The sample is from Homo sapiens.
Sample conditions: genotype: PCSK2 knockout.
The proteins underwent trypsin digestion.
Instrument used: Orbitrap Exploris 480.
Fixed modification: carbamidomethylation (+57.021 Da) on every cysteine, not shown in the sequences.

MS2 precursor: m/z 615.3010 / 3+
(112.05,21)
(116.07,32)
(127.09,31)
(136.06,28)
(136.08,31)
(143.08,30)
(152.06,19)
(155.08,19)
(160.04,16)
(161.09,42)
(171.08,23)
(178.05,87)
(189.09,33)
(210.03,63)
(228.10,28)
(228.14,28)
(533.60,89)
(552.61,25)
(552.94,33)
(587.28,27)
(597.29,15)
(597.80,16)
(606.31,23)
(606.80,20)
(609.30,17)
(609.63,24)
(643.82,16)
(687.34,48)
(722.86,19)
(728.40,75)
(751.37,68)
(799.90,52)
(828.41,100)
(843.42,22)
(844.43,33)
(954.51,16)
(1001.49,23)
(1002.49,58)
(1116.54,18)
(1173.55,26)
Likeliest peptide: STGPGASLGTGYDRKDYV
How sure: fairly high
PTMs: none | Elemental formula: C79H122N22O29 | Monoisotopic mass: 1842.8748 Da | Error: +3.4 ppm | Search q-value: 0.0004 | Protein: Claudin-3 (CLDN3, O15551) | Taxon: Homo sapiens | Residues the ladder does not order: S1-T2, T10-V18
Marked peaks:
(112.05,21) <none>
(116.07,32) <none>
(127.09,31) <int GP-CO>
(136.06,28) <none>
(136.08,31) <immonium Y>
(143.08,30) <none>
(152.06,19) <none>
(155.08,19) <int GP>
(160.04,16) <none>
(161.09,42) <a2+>
(171.08,23) <b2-H2O+>
(178.05,87) <none>
(189.09,33) <b2+>
(210.03,63) <none>
(228.10,28) <b3-H2O+>
(228.14,28) <none>
(533.60,89) <y15+++>
(552.61,25) <y16+++>
(552.94,33) <y16+++ isotope>
(587.28,27) <y10++>
(597.29,15) <none>
(597.80,16) <none>
(606.31,23) <none>
(606.80,20) <none>
(609.30,17) <precursor-H2O+++>
(609.63,24) <precursor-NH3+++>
(643.82,16) <y11++>
(687.34,48) <y12++>
(722.86,19) <y13++>
(728.40,75) <none>
(751.37,68) <y14++>
(799.90,52) <y15++>
(828.41,100) <y16++>
(843.42,22) <none>
(844.43,33) <none>
(954.51,16) <none>
(1001.49,23) <none>
(1002.49,58) <none>
(1116.54,18) <y9+>
(1173.55,26) <y10+>